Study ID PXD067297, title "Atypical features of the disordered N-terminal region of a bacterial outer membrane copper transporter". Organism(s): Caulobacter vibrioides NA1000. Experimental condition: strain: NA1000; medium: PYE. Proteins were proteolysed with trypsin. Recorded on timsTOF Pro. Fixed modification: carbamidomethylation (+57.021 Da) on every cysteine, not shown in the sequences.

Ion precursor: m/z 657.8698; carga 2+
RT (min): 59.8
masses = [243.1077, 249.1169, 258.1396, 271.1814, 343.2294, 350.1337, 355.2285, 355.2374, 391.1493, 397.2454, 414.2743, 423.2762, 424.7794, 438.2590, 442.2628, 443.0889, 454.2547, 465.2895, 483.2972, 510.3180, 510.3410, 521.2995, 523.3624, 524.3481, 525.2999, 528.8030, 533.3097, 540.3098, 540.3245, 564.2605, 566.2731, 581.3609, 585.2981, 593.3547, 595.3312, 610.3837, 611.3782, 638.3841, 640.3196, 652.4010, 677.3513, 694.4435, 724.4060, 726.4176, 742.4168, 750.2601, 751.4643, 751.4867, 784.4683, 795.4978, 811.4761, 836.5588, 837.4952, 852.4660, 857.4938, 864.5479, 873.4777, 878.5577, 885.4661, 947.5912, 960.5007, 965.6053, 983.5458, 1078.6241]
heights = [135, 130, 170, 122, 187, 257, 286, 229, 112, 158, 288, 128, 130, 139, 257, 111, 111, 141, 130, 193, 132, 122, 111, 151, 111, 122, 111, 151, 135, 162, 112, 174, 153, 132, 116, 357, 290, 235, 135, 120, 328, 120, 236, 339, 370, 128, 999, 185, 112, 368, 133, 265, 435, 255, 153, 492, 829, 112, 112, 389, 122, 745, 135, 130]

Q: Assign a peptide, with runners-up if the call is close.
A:
1. GLALSPVLLTMAE - 0.99

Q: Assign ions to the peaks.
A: {"y3": 350.1337, "b4": 355.2374, "b5": 442.2628, "b6-18": 521.2995, "y5": 564.2605, "a7": 610.3837, "b7": 638.3841, "y6": 677.3513, "b8": 751.4643, "a9": 836.5588, "b9": 864.5479, "y8": 873.4777, "b10-18": 947.5912, "y9": 960.5007, "b10": 965.6053, "b11-18": 1078.6241}

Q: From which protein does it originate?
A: MarR-family transcriptional regulator (CCNA_00939, A0A0H3C601), residues 87 to 99.

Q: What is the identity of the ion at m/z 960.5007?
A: The peak at m/z 960.5007 is the ion y9, which here means the last 9 residues (SPVLLTMAE), charge 1+.

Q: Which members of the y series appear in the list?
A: y3, y5, y6, y8 and y9.

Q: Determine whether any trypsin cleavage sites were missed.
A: The peptide contains none.